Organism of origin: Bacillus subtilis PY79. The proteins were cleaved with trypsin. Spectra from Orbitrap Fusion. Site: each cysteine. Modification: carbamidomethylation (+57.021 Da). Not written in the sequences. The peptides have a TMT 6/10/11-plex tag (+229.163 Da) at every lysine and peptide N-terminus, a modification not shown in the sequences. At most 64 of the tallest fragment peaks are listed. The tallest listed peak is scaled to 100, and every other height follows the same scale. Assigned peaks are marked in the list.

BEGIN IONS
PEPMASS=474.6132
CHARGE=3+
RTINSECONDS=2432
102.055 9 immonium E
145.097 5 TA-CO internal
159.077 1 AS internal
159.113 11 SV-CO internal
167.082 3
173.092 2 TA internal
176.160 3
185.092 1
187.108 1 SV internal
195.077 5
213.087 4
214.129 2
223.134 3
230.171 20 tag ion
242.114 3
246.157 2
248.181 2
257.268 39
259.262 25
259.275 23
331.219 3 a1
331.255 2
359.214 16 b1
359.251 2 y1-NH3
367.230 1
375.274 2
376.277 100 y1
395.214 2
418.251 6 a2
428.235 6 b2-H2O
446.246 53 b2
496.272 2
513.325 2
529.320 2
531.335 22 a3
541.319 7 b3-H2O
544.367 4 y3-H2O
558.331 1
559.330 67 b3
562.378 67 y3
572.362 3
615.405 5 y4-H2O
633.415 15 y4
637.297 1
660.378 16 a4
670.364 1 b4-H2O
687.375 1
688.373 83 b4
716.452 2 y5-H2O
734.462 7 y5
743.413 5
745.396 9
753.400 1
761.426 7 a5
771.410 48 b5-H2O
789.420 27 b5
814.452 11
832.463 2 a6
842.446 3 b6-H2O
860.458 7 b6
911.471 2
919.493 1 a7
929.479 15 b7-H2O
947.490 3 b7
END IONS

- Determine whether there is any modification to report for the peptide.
  Modifications to report: none.

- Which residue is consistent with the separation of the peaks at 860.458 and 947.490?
  A gap of 87.032 fits serine (S), residue mass 87.032.

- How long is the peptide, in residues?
  9 residues long.

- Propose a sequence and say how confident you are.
  ESLETASVK
Posterior probability: 99%

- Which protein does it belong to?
  General stress protein 20U (dps, P80879), residues 73 to 81.